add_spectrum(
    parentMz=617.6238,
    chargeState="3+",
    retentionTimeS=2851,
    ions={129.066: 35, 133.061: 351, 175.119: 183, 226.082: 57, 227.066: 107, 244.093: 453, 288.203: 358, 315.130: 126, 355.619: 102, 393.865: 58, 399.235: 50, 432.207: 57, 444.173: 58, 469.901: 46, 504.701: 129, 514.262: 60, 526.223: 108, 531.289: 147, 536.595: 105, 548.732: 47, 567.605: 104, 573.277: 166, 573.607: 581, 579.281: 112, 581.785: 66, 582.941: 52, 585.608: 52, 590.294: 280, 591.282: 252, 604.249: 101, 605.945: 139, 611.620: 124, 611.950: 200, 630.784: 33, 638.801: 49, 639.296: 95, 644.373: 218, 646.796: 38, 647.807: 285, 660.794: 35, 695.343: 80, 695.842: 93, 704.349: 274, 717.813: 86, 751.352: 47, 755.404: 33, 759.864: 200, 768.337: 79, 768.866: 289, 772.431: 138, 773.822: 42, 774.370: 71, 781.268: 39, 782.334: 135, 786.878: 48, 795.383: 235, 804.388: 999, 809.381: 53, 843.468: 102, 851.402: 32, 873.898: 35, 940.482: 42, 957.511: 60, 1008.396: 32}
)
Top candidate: DQAEIDALNAQINELR and a calcium ion in place of two protons (+37.947 Da), position not fixed by the fragments, 0.90
Neutral mass: 1849.850 Da
Annotated peaks:
* 175.119 = y1
* 288.203 = y2
* 531.289 = y4
* 644.373 = y5
* 772.431 = y6
* 843.468 = y7
* 957.511 = y8
* 647.807 = y11^2
* 704.349 = y12^2
* 768.866 = y13^2
* 804.388 = y14^2
* 536.595 = y14^3
* 579.281 = y15^3
* 244.093 = b2
* 315.130 = b3
* 444.173 = b4
* 781.268 = b7
* 1008.396 = b9
* 399.235 = y3-18
* 514.262 = y4-17
* 755.404 = y6-17
* 940.482 = y8-17
* 638.801 = y11-18^2
* 639.296 = y11-17^2
* 695.343 = y12-18^2
* 695.842 = y12-17^2
* 759.864 = y13-18^2
* 795.383 = y14-18^2
* 226.082 = b2-18
* 227.066 = b2-17
* 611.620 = p-18^3
* 611.950 = p-17^3

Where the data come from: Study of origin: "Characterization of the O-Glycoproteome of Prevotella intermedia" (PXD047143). The sample was prepared from Prevotella intermedia ATCC 25611 = DSM 20706. Sample details: strain: ATCC 25611. The digest was prepared with trypsin. The measurements were made on Orbitrap Fusion Lumos.